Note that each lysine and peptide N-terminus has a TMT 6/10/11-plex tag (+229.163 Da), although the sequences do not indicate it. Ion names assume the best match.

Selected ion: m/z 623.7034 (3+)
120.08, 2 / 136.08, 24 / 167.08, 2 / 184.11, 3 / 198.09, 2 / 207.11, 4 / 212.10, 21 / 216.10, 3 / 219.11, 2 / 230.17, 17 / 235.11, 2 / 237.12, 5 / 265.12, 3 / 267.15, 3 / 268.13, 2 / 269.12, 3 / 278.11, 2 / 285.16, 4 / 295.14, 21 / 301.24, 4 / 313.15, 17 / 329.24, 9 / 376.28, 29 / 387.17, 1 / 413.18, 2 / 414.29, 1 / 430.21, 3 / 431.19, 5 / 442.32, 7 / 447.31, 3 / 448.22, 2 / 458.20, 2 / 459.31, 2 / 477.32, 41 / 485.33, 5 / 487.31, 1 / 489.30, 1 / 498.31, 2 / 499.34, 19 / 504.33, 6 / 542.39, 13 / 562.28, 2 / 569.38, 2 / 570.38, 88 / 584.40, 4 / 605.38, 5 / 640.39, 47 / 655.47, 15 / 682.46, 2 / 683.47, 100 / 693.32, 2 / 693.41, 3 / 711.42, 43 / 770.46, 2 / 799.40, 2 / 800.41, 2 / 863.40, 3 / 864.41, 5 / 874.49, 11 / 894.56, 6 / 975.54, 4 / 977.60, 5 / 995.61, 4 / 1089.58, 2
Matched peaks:
136.08 Imm-Y
184.11 internal PN-CO
198.09 internal NT-H2O
207.11 internal YA-CO
212.10 internal PN
216.10 internal NT
230.17 whole tag
235.11 internal YA
237.12 internal TY-CO
265.12 internal TY
295.14 internal PNT-H2O
301.24 a1
313.15 internal PNT
329.24 b1
376.28 y1
442.32 b2
459.31 y2-H2O
477.32 y2
499.34 b3
542.39 a4
570.38 b4
640.39 y3
655.47 a5
683.47 b5
693.41 y4-H2O
711.42 y4
874.49 y5
894.56 b7
975.54 y6
977.60 b8-H2O
995.61 b8
1089.58 y7
Likeliest peptide: VLGAIPNTYAYTK - 0.99
Modifications: only the fixed ones | Molecular formula: C82[13C]8H143N17[15N]2O23 | Calculated monoisotopic mass: 1868.0813 Da | Share of listed intensity explained: 87% | Measured neutral mass: 1868.088 Da
Likely co-fragmented peptide: IAAVEGEEFMQQMR, charge 3, m/z 623.31; its peaks: b2 414.29, b3 485.33, y4 562.28, b4 584.40, y5 693.32, b6 770.46

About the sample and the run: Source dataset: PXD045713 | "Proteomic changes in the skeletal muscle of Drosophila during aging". Taxonomy: Drosophila melanogaster. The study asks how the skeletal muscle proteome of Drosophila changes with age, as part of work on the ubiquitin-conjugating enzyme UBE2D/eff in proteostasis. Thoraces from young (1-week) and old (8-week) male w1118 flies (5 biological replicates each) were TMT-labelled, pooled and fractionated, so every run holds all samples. Conditions of this sample: run type: fraction series; strain: w1118; material: thorax (skeletal muscle), male; mixed conditions: age 1 week and 8 weeks; fraction: 14. Protein cleavage by trypsin. The measurements used Orbitrap Fusion as the mass spectrometer and HCD for fragmentation.